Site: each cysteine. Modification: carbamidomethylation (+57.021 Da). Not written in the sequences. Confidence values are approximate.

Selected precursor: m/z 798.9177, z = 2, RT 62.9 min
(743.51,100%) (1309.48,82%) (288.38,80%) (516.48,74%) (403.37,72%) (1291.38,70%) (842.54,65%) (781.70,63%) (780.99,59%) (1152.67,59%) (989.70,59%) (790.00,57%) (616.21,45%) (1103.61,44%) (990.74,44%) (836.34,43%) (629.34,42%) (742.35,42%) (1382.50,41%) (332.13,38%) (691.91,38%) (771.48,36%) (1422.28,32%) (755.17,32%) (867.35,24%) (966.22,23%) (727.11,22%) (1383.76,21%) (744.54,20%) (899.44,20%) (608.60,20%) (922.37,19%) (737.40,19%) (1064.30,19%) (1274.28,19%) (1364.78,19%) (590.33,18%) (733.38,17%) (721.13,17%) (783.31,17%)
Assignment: LTN[+0.9840]DYFVNLLDIR (0.98)
Elemental formula: C73H113N17O23 | Monoisotopic mass: 1595.8195 Da | Precursor mass error: +0.8 ppm | Explained intensity: 63% | Bonds covered: 10 of 12 | Observed mass: 1595.821 Da
Peak identities:
(743.51,100%)[y6] (1309.48,82%)[b11] (288.38,80%)[y2] (516.48,74%)[y4] (403.37,72%)[y3] (1291.38,70%)[unassigned] (842.54,65%)[y7] (781.70,63%)[unassigned] (780.99,59%)[unassigned] (1152.67,59%)[y9] (989.70,59%)[y8] (790.00,57%)[parent-H2O(2+)] (616.21,45%)[unassigned] (1103.61,44%)[unassigned] (990.74,44%)[y8 iso1] (836.34,43%)[b7-H2O] (629.34,42%)[y5] (742.35,42%)[y12(2+)] (1382.50,41%)[y11] (332.13,38%)[unassigned] (691.91,38%)[y11(2+)] (771.48,36%)[unassigned] (1422.28,32%)[unassigned] (755.17,32%)[b6] (867.35,24%)[unassigned] (966.22,23%)[unassigned] (727.11,22%)[unassigned] (1383.76,21%)[unassigned] (744.54,20%)[y6 iso1] (899.44,20%)[unassigned] (608.60,20%)[unassigned] (922.37,19%)[unassigned] (737.40,19%)[b6-H2O] (1064.30,19%)[unassigned] (1274.28,19%)[unassigned] (1364.78,19%)[y11-H2O] (590.33,18%)[b5-H2O] (733.38,17%)[y12-H2O(2+)] (721.13,17%)[unassigned] (783.31,17%)[unassigned]

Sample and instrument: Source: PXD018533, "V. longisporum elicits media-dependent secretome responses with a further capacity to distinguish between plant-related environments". The origin of the sample is Verticillium longisporum. Conditions of this sample: strain: Vl43; material: culture supernatant (exoproteome); medium: simulated xylem medium; time: 4 days in test medium after 4 days pre-culture. Enzymatic digestion was performed using trypsin. The mass spectrometer used was LTQ Orbitrap Velos, with CID as the fragmentation method. Fragments were measured at unit resolution, so match them within 0.5 m/z.